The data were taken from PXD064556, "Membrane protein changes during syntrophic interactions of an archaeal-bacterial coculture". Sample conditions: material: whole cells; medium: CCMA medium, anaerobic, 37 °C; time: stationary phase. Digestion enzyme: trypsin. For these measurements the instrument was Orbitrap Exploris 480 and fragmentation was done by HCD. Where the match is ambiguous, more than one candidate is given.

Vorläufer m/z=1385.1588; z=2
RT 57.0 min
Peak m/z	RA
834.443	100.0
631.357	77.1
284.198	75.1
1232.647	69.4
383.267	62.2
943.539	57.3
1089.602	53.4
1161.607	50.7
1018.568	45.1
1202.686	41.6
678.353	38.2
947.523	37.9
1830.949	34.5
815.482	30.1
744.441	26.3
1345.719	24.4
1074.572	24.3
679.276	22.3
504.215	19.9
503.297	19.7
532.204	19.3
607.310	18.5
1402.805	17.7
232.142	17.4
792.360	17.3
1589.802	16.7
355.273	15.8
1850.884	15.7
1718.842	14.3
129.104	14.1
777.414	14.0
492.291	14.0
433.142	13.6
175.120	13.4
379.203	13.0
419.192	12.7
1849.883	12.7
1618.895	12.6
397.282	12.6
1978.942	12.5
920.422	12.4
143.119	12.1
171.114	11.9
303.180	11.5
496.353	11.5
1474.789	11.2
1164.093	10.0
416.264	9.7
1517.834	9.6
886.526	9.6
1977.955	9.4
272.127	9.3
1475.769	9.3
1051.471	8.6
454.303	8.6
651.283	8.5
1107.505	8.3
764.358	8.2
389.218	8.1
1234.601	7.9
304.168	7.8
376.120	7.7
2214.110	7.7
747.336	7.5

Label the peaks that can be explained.
175.120  y1 +R
232.142  y2 +G
303.180  y3 +A
416.264  y4 +L
503.297  y5 +S
631.357  y7 +GA
744.441  y8 +I
815.482  y9 +A
886.526  y10 +A
943.539  y11 +G
1074.572  y12 +M
1161.607  y13 +S
1232.647  y14 +A
1345.719  y15 +I
1474.789  y16 +E
1589.802  y17 +D
1718.842  y18 +E
1849.883  y19 +M
1977.955  y20 +Q
376.120  b3 +MED
433.142  b4 +G
532.204  b5 +V
679.276  b6 +F
792.360  b7 +I
920.422  b8 +Q
1051.471  b9 +M
504.215  a5
651.283  a6
143.119  IG-CO internal
171.114  IG internal
272.127  DGV internal
304.168  GVF internal
389.218  FIQ internal
419.192  DGVF internal
1850.884  y19 iso1
1978.942  y20 iso1

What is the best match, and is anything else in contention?
MEDGVFIQMEDEIASMGAAIGASLAGR, firm

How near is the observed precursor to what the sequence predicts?
Referenced to the computed m/z of 1385.1482, the error is +7.6 ppm.